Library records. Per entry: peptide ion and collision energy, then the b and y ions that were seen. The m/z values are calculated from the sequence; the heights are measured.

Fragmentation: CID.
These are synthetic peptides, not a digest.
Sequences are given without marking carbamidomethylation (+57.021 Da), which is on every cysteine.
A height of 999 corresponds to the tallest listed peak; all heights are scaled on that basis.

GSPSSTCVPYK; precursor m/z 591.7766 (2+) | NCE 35
242.114 2 b_3
310.176 2 y_2
329.146 13 b_4
333.668 1 y_5²⁺
407.229 111 y_3
416.178 14 b_5
471.223 1 y_8²⁺
506.297 15 y_4
517.225 11 b_6
519.750 999 y_9²⁺
563.266 3 y_10²⁺
666.328 29 y_5
677.256 9 b_7
767.376 46 y_6
776.324 78 b_8
854.408 35 y_7
873.377 2 b_9
941.440 18 y_8
1036.440 16 b_10
1038.492 15 y_9

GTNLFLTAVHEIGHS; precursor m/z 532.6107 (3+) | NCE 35
159.076 16 b_2
207.111 1 y_4²⁺
243.109 10 y_2
273.119 76 b_3
300.130 12 y_3
340.162 75 y_6²⁺
386.203 225 b_4
389.696 57 y_7²⁺
413.214 21 y_4
425.214 161 y_8²⁺
475.738 287 y_9²⁺
527.788 2 b_10²⁺
532.280 21 y_10²⁺
533.272 1 b_5
542.257 20 y_5
592.309 3 b_11²⁺
605.814 993 y_11²⁺
646.356 53 b_6
662.356 326 y_12²⁺
677.362 13 b_13²⁺
679.316 65 y_6
719.378 999 y_13²⁺
747.404 42 b_7
769.902 18 y_14²⁺
778.384 14 y_7
818.441 7 b_8
849.421 19 y_8
917.509 10 b_9
950.469 10 y_9
1054.568 1 b_10
1063.553 1 y_10

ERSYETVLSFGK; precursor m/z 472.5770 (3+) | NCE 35
147.113 6 y_1
176.105 1 y_3²⁺
187.095 5 b_3²⁺
204.134 11 y_2
219.621 4 y_4²⁺
268.627 5 b_4²⁺
276.163 111 y_5²⁺
286.151 5 b_2
325.697 117 y_6²⁺
333.148 48 b_5²⁺
351.203 82 y_3
373.183 16 b_3
376.221 125 y_7²⁺
383.672 78 b_6²⁺
433.206 712 b_7²⁺
438.235 370 y_4
440.742 25 y_8²⁺
489.748 310 b_8²⁺
522.274 5 y_9²⁺
533.264 117 b_9²⁺
536.246 19 b_4
551.319 999 y_5
565.790 6 y_10²⁺
606.798 7 b_10²⁺
635.309 15 b_11²⁺
650.387 95 y_6
665.289 107 b_5
751.435 49 y_7
766.337 102 b_6
865.405 80 b_7
880.477 2 y_8
978.489 1 b_8
1043.541 1 y_9
1065.521 1 b_9

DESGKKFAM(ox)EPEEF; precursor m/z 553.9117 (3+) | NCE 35
166.086 161 y_1
245.077 24 b_2
259.116 11 b_5²⁺
295.129 95 y_2
323.164 5 b_6²⁺
332.109 9 b_3
389.130 19 b_4
396.698 15 b_7²⁺
432.217 8 b_8²⁺
505.734 35 b_9²⁺
517.225 37 b_5
521.224 59 y_4
570.255 93 b_10²⁺
572.255 9 y_9²⁺
618.782 24 b_11²⁺
636.302 14 y_10²⁺
645.320 14 b_6
650.267 33 y_5
683.303 999 b_12²⁺
708.329 106 y_12²⁺
772.851 6 y_13²⁺
792.389 11 b_7
797.302 5 y_6
863.426 6 b_8
868.339 3 y_7
1010.461 2 b_9
1015.408 1 y_8
1139.504 1 b_10
1143.503 1 y_9

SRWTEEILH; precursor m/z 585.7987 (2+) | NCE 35
244.140 14 b_2
256.147 1 y_4²⁺
266.137 1 b_4²⁺
269.161 112 y_2
371.193 1 y_6²⁺
382.245 41 y_3
395.180 6 b_6²⁺
430.220 8 b_3
451.722 23 b_7²⁺
464.232 3 y_7²⁺
508.264 12 b_8²⁺
511.287 49 y_4
531.267 19 b_4
542.283 5 y_8²⁺
640.330 13 y_5
660.310 83 b_5
741.378 10 y_6
789.353 143 b_6
902.437 327 b_7
927.457 36 y_7
1015.521 999 b_8

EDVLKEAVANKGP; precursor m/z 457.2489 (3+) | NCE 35
151.097 1 y_3²⁺
173.092 28 y_2
208.119 2 y_4²⁺
243.637 197 y_5²⁺
245.077 18 b_2
293.166 276 b_5²⁺
293.171 276 y_6²⁺
301.187 20 y_3
328.690 75 y_7²⁺
344.145 29 b_3
357.687 9 b_6²⁺
393.206 30 b_7²⁺
393.211 30 y_8²⁺
415.230 245 y_4
442.740 78 b_8²⁺
457.259 3 y_9²⁺
478.258 7 b_9²⁺
486.267 999 y_5
513.801 137 y_10²⁺
535.280 8 b_10²⁺
563.335 52 y_11²⁺
585.324 223 b_5
585.336 223 y_6
599.327 13 b_11²⁺
620.848 13 y_12²⁺
627.838 44 b_12²⁺
656.373 27 y_7
714.367 6 b_6
785.404 29 b_7
785.415 29 y_8
884.472 5 b_8
1069.552 1 b_10